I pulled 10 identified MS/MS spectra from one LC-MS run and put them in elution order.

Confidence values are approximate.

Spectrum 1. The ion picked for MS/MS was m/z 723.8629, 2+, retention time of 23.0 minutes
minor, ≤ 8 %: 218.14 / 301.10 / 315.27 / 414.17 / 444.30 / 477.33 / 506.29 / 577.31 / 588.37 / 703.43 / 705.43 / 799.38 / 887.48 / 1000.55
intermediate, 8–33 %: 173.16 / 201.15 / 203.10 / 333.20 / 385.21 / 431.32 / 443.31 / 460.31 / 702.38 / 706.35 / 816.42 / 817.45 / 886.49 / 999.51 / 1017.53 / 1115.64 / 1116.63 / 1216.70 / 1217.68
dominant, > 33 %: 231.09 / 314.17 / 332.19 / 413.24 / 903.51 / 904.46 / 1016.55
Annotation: 218.14 y2+, 460.31 y4+, 588.37 y5+, 702.38 y6+, 816.42 y7+, 903.51 y8+, 1016.55 y9+, 1115.64 y10+, 1216.70 y11+, 231.09 b2+, 431.32 b4+, 201.15 y2-NH3+, 799.38 y7-NH3+, 886.49 y8-NH3+, 999.51 y9-NH3+, 413.24 b4-H2O+, 203.10 a2+, 314.17 b3-H2O+ or y3-H2O+, 332.19 b3+ or y3+, 443.31 y4-NH3+ or y8-H2O++, 414.17 b4-H2O+ 13C, 703.43 y6+ 13C, 817.45 y7+ 13C, 887.48 y8-NH3+ 13C, 904.46 y8+ 13C, 1000.55 y9-NH3+ 13C, 1017.53 y9+ 13C, 1116.63 y10+ 13C, 1217.68 y11+ 13C
Proposed sequence: TETVISNNQQNAK (prob. 0.99)
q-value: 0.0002
Order not shown by the fragments: T1-E2, Q10-N11, A12-K13

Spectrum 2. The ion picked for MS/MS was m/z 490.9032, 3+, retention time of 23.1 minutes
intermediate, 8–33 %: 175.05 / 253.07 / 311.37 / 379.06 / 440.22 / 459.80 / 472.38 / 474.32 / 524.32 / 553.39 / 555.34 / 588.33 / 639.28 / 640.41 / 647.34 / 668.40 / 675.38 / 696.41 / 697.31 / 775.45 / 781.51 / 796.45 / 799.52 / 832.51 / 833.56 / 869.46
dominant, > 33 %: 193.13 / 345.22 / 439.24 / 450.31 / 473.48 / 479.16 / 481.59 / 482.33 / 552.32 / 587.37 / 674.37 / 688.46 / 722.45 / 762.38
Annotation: 175.05 y1+, 345.22 y3+, 473.48 y4+, 587.37 y5+, 674.37 y6+, 775.45 y7+, 832.51 y8+, 253.07 b2+, 439.24 b4+, 552.32 b5+, 639.28 b6+, 696.41 b7+, 524.32 a5+, 440.22 b4+ 13C, 474.32 y4+ 13C, 553.39 b5+ 13C, 588.33 y5+ 13C, 675.38 y6+ 13C
Proposed sequence: HDGEISGTSNQGLR (prob. 0.99)
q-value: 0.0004
Order not shown by the fragments: H1-D2, G3-E4, G12-L13

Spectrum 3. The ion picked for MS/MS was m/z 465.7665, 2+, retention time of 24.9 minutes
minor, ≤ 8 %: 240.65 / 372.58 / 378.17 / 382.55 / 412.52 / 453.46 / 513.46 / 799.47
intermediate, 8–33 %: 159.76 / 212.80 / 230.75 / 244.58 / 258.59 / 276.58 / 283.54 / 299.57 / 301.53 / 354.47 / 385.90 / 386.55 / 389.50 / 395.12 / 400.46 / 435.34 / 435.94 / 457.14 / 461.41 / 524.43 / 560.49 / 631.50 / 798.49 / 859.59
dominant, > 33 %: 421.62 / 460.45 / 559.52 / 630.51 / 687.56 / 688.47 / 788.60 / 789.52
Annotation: 389.50 y3+, 460.45 y4+, 559.52 y5+, 630.51 y6+, 687.56 y7+, 788.60 y8+, 395.12 y8++, 859.59 y9+, 385.90 y8-H2O++, 453.46 b6-H2O+, 524.43 b7-H2O+, 457.14 prec-H2O++, 461.41 y4+ 13C, 560.49 y5+ 13C, 631.50 y6+ 13C, 688.47 y7+ 13C, 789.52 y8+ 13C
Proposed sequence: AATGAVAIEK (prob. 0.99)
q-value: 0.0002
Order not shown by the fragments: I8-K10

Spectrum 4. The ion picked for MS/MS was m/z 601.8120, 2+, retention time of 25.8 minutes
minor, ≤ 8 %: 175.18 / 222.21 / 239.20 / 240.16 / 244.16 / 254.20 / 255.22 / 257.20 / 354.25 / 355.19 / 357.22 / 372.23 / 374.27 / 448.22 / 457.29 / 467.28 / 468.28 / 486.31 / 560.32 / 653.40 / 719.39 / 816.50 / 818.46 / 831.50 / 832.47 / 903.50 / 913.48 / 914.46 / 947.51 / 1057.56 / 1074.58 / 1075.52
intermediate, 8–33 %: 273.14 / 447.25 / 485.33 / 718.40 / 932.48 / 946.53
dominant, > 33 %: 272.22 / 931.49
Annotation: 175.18 y1+, 272.22 y2+, 718.40 y6+, 831.50 y7+, 946.53 y8+, 1074.58 y9+, 257.20 b2+, 372.23 b3+, 485.33 b4+, 653.40 b6+, 816.50 b7+, 931.49 b8+, 254.20 y2-H2O+, 255.22 y2-NH3+, 239.20 b2-H2O+, 240.16 b2-NH3+, 354.25 b3-H2O+, 355.19 b3-NH3+, 467.28 b4-H2O+, 468.28 b4-NH3+, 913.48 b8-H2O+, 914.46 b8-NH3+, 457.29 a4+, 486.31 b4+ 13C, 719.39 y6+ 13C, 832.47 y7+ 13C, 932.48 b8+ 13C, 947.51 y8+ 13C, 1075.52 y9+ 13C
Proposed sequence: KQDLPAYDPR (prob. 0.99)
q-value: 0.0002
Order not shown by the fragments: P5-A6

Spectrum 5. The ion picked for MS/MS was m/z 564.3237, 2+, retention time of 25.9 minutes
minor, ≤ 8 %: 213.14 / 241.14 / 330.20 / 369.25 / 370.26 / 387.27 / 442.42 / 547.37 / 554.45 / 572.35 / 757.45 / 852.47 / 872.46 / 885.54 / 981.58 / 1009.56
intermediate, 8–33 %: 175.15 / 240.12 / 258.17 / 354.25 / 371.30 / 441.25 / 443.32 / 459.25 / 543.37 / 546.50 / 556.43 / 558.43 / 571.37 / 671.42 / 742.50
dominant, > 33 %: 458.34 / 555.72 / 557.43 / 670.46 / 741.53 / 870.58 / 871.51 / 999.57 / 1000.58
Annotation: 175.15 y1+, 371.30 y3+, 458.34 y4+, 557.43 y5+, 670.46 y6+, 741.53 y7+, 870.58 y8+, 999.57 y9+, 258.17 b2+, 387.27 b3+, 571.37 b5+, 757.45 b7+, 354.25 y3-NH3+, 852.47 y8-H2O+, 981.58 y9-H2O+, 240.12 b2-H2O+, 369.25 b3-H2O+, 370.26 b3-NH3+, 441.25 b4-NH3+, 554.45 b5-NH3+, 543.37 a5+, 555.72 prec-H2O++, 459.25 y4+ 13C, 558.43 y5+ 13C, 572.35 b5+ 13C, 671.42 y6+ 13C, 742.50 y7+ 13C, 871.51 y8+ 13C, 1000.58 y9+ 13C
Proposed sequence: KEEAIVSPVR (prob. 0.99)
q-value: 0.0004
Order not shown by the fragments: P8-V9

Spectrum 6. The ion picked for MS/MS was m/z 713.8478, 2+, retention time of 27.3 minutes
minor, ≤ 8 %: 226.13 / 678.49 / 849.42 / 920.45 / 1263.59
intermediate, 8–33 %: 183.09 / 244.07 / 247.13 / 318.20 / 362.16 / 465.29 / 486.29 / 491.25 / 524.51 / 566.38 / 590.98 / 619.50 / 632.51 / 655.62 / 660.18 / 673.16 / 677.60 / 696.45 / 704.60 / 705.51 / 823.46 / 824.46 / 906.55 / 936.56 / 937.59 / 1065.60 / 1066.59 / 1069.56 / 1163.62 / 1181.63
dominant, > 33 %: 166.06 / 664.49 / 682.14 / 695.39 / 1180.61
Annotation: 318.20 y3+, 465.29 y4+, 566.38 y5+, 695.39 y6+, 823.46 y7+, 936.56 y8+, 1065.60 y9+, 1180.61 y10+, 590.98 y10++, 664.49 y11++, 247.13 b2+, 362.16 b3+, 491.25 b4+, 244.07 y2-NH3+, 524.51 y9-H2O++, 1163.62 y10-NH3+, 1263.59 b11-NH3+, 696.45 y6+ 13C, 824.46 y7+ 13C, 937.59 y8+ 13C, 1066.59 y9+ 13C, 1181.63 y10+ 13C
Proposed sequence: VM[+15.9949]DELKETFGNK (prob. 0.99)
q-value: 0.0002
Order not shown by the fragments: G10-K12

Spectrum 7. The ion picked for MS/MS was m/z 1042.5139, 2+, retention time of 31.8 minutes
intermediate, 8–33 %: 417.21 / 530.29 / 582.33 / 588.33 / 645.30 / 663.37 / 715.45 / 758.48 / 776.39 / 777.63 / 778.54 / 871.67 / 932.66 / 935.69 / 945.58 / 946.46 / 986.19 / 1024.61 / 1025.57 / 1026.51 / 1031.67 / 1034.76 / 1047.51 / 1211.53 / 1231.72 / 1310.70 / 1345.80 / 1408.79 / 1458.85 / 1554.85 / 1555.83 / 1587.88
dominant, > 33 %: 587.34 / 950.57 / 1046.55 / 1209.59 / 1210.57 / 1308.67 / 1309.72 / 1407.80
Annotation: 587.34 y5+, 715.45 y6+, 945.58 y8+, 1046.55 y9+, 1209.59 y10+, 1308.67 y11+, 1407.80 y12+, 1554.85 y13+, 935.69 y16++, 986.19 y17++, 530.29 b5+, 776.39 b7+, 758.48 b7-H2O+, 588.33 y5+ 13C, 946.46 y8+ 13C, 1047.51 y9+ 13C, 1210.57 y10+ 13C, 1309.72 y11+ 13C, 1408.79 y12+ 13C, 1555.83 y13+ 13C
Proposed sequence: ITEGEFVVYTTEKPEGER (prob. 0.99)
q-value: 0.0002
Order not shown by the fragments: E3-E5, T11-E12, P14-R18

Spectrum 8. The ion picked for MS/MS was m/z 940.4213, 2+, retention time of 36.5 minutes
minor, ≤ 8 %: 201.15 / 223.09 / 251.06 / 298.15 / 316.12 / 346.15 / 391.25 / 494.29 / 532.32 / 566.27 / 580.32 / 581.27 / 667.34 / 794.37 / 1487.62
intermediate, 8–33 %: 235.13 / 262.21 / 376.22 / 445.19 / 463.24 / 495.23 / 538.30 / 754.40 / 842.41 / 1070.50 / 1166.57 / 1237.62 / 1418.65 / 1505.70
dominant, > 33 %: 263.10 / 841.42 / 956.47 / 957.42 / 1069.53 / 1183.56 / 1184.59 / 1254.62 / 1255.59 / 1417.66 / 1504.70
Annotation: 262.21 y2+, 391.25 y3+, 538.30 y4+, 667.34 y5+, 754.40 y6+, 841.42 y7+, 956.47 y8+, 1069.53 y9+, 1183.56 y10+, 1254.62 y11+, 1417.66 y12+, 1504.70 y13+, 263.10 b2+, 376.22 b3+, 463.24 b4+, 1166.57 y10-NH3+, 1237.62 y11-NH3+, 1487.62 y13-NH3+, 445.19 b4-H2O+, 794.37 b7-NH3+, 235.13 a2+, 842.41 y7+ 13C, 957.42 y8+ 13C, 1070.50 y9+ 13C, 1184.59 y10+ 13C, 1255.59 y11+ 13C, 1418.65 y12+ 13C, 1505.70 y13+ 13C
Proposed sequence: FDLSYANIDSSEFESR (prob. 0.99)
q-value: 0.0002
Order not shown by the fragments: F1-D2, S15-R16

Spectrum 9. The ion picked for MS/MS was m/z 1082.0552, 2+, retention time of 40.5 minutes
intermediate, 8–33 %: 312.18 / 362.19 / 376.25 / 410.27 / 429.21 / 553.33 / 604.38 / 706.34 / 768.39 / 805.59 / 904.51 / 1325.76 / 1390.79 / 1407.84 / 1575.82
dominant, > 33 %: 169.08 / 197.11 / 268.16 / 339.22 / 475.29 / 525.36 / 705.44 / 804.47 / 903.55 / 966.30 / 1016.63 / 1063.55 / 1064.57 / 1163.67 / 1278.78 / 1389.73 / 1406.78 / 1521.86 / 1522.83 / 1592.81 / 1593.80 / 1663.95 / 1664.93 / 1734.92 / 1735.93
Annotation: 362.19 y3+, 475.29 y4+, 604.38 y5+, 705.44 y6+, 804.47 y7+, 903.55 y8+, 1016.63 y9+, 1163.67 y10+, 1278.78 y11+, 1406.78 y12+, 1521.86 y13+, 1592.81 y14+, 1663.95 y15+, 1734.92 y16+, 966.30 y18++, 429.21 b4+, 1389.73 y12-NH3+, 1575.82 y14-NH3+, 312.18 b3-H2O+, 553.33 b6-H2O+, 706.34 y6+ 13C, 805.59 y7+ 13C, 904.51 y8+ 13C, 1390.79 y12-NH3+ 13C, 1407.84 y12+ 13C, 1522.83 y13+ 13C, 1593.80 y14+ 13C, 1664.93 y15+ 13C, 1735.93 y16+ 13C
Proposed sequence: MTPVAAADQDFIVVTELNTK (prob. 0.99)
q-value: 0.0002
Order not shown by the fragments: M1-T2, P3-V4, N18-K20

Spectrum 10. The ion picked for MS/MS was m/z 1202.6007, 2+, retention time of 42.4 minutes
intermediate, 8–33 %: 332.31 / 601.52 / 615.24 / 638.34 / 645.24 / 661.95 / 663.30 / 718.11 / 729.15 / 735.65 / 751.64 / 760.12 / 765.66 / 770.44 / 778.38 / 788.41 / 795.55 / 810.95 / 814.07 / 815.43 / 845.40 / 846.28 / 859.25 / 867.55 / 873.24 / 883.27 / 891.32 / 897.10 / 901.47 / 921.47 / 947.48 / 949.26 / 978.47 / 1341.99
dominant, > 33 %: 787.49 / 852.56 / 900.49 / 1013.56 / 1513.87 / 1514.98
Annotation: 332.31 y3+, 601.52 y6+, 787.49 y8+, 900.49 y9+, 1013.56 y10+, 1341.99 y13+, 729.15 y14++, 1513.87 y15+, 814.07 y16++, 663.30 b6+, 778.38 b7+, 891.32 b8+, 770.44 y8-NH3+, 645.24 b6-H2O+, 788.41 y8+ 13C, 901.47 y9+ 13C, 1514.98 y15+ 13C
Proposed sequence: ASLEDFDIGDEAQIIGEGLVNAK (prob. 0.90)
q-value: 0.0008
Order not shown by the fragments: A1-F6, E11-Q13, G16-E17, G18-V20, N21-K23

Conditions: Experimental condition: organism: enrichment culture (Acetobacterium wieringae and Comamonas sp.); material: cells; medium: H2/bicarbonate minimal medium; treatment: no isoprene; time: 10 days. Enzyme: trypsin. Fragment spectra were generated by HCD and measured on Orbitrap Fusion Lumos. MS2 resolution: low (0.5 m/z tolerance).